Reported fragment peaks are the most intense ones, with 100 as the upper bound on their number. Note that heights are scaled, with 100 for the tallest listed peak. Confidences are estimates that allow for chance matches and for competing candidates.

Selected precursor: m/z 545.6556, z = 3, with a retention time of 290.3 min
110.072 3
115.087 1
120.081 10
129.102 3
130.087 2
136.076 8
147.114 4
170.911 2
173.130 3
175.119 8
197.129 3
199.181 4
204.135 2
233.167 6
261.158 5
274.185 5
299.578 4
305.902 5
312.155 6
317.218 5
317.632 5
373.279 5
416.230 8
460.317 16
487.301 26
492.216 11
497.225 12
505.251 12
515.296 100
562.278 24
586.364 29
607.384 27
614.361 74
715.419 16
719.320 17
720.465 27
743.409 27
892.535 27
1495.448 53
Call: RATSVVETALFSILK (near certain, 99%)
Modifications: none
Calculated monoisotopic mass: 1633.9403 Da
Mass error: +2.8 ppm
Cleavages seen: 9 of 14
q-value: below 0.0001
Protein: Uncharacterized protein (TGVEG_325100, V4YK78)
Location: 217-231
Precursor neutral mass: 1633.945 Da
Residues whose order the peaks leave open: R1-S4, T8-A9
Peak assignments:
| m/z | ion |
|---|---|
| 147.11 | y1 |
| 373.28 | y3 |
| 460.32 | y4 |
| 607.38 | y5 |
| 720.47 | y6 |
| 892.54 | y8 |
| 416.23 | b4 |
| 515.30 | b5 |
| 614.36 | b6 |
| 743.41 | b7 |
| 129.10 | y1-H2O |
| 130.09 | y1-NH3 |
| 487.30 | a5 |
| 120.08 | immonium F |

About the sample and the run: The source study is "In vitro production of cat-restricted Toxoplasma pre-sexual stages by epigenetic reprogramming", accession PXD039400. The study's record names Homo sapiens and Toxoplasma gondii RH. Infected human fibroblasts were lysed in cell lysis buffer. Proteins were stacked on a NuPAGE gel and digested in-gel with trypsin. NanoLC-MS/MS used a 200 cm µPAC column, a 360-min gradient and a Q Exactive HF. Recorded for this sample: strain: RH AP2XII-1 mAID / AP2XI-2 mAID; material: infected human foreskin fibroblast cells; genotype: AP2XII-1 and AP2XI-2 conditional double knockdown (auxin-inducible degron); treatment: indole-3-acetic acid (AP2 depletion); time: 48 h; medium: DMEM with 10% fetal bovine serum. The sample was digested using trypsin. The instrument used was Q Exactive HF.